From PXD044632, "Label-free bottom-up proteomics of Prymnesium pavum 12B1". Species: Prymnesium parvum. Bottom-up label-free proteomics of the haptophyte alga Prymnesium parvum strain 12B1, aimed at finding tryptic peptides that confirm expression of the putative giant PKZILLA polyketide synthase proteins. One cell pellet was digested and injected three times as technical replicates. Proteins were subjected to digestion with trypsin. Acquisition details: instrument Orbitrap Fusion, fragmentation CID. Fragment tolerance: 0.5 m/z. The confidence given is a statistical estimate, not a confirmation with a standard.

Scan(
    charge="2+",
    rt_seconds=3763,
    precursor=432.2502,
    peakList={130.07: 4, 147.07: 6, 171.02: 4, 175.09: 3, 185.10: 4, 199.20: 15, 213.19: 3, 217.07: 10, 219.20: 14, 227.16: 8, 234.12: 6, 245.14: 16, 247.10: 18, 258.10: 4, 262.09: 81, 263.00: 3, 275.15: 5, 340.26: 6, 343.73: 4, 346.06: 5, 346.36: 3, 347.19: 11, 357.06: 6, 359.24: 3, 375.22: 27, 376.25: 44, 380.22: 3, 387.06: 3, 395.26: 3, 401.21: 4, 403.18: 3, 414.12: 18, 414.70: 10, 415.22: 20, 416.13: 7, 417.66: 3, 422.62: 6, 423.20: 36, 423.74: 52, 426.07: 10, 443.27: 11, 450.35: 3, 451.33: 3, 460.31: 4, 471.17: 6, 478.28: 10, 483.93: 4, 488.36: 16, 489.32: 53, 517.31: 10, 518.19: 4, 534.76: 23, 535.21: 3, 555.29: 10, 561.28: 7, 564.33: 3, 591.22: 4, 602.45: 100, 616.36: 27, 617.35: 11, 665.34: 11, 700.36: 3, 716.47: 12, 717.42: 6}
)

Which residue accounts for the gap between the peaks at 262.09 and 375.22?
A gap of 113.13 fits leucine or isoleucine (L/I), residue mass 113.08.

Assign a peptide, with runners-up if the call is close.
FNLLTQK, probability 99%

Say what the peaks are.
602.45 = y5, 262.09 = b2, 489.32 = y4, 423.74 = precursor-H2O++, 376.25 = y3, 375.22 = b3, 488.36 = b4, 245.14 = b2-NH3, 716.47 = y6, 347.19 = a3, 147.07 = y1, 717.42 = b6, 234.12 = a2, 275.15 = y2, 130.07 = y1-NH3, 460.31 = a4, 700.36 = b6-NH3

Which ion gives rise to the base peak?
Peak m/z 602.45 -> y5: the last 5 residues (LLTQK), charge 1+.

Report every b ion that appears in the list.
b2, b3, b4 and b6.